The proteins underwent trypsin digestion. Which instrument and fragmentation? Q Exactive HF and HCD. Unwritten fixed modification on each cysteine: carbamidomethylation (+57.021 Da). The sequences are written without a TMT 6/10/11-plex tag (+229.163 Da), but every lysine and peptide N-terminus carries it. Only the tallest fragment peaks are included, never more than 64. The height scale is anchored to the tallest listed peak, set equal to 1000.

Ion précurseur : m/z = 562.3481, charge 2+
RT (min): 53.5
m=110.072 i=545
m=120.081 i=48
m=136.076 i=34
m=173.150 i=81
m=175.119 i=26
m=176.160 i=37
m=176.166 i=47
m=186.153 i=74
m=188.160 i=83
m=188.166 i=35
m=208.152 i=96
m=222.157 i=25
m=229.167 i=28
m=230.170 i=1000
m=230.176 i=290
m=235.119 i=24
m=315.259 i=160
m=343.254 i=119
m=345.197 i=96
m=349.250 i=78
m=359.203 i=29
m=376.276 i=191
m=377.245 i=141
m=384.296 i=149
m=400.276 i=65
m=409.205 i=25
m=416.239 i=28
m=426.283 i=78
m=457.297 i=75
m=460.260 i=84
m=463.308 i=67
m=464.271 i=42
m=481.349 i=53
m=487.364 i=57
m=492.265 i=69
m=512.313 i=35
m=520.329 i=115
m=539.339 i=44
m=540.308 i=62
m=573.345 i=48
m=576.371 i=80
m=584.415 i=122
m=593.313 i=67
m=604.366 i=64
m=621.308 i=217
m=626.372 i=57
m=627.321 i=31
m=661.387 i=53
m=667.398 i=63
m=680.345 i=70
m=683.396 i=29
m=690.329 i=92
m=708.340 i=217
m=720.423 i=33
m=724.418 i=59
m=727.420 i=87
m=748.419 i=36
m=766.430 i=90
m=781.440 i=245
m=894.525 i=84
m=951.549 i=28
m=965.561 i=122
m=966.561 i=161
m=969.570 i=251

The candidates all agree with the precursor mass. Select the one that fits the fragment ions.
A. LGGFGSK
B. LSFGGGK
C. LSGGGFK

It is A, LGGFGSK.

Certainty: 0.99
Peak annotations:
120.081 Imm-F
230.170 tag ion
315.259 a1
343.254 b1
376.276 y1
400.276 b2
457.297 b3
463.308 y2
520.329 y3
576.371 a4
604.366 b4
661.387 b5
667.398 y4
720.423 a6
724.418 y5
748.419 b6
781.440 y6